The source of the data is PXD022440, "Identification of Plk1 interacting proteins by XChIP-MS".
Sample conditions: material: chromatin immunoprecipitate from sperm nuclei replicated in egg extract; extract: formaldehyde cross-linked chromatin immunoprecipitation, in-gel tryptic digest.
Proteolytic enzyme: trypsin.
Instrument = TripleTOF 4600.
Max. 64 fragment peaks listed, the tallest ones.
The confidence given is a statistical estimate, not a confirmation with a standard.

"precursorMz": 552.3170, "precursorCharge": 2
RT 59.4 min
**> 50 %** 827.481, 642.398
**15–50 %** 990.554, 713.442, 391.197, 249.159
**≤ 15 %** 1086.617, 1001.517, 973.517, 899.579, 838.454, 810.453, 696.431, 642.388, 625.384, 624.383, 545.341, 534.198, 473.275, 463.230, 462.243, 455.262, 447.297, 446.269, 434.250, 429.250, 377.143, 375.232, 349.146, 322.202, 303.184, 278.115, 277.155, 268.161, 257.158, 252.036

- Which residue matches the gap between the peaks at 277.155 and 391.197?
  Difference 114.042, in line with asparagine (N) (residue mass 114.043).

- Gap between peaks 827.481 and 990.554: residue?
  The match is tyrosine (Y): gap 163.073, residue mass 163.063.

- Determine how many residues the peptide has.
  Length: 10 residues.

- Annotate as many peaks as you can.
  a2 = 249.159; y2-NH3 = 257.158; b2 = 277.155; YN internal = 278.115; y3 = 375.232; b3 = 391.197; y4-NH3 = 429.250; y4 = 446.269; b4 = 462.243; y5 = 545.341; y6-H2O = 624.383; y6 = 642.398; y7 = 713.442; y8-NH3 = 810.453; y8 = 827.481; y9-NH3 = 973.517; y9 = 990.554

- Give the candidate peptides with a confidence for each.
  IYNAPVATVR
Probability: 0.99
Other contenders: none close

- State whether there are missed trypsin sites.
  None present.

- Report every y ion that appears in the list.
  y3, y4, y5, y6, y7, y8 and y9.

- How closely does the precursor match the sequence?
  Compared with the calculated m/z (552.3140), the error amounts to +5.4 ppm.

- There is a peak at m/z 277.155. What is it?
  The peak at m/z 277.155 is the ion b2, which here means the first 2 residues (IY), charge 1+.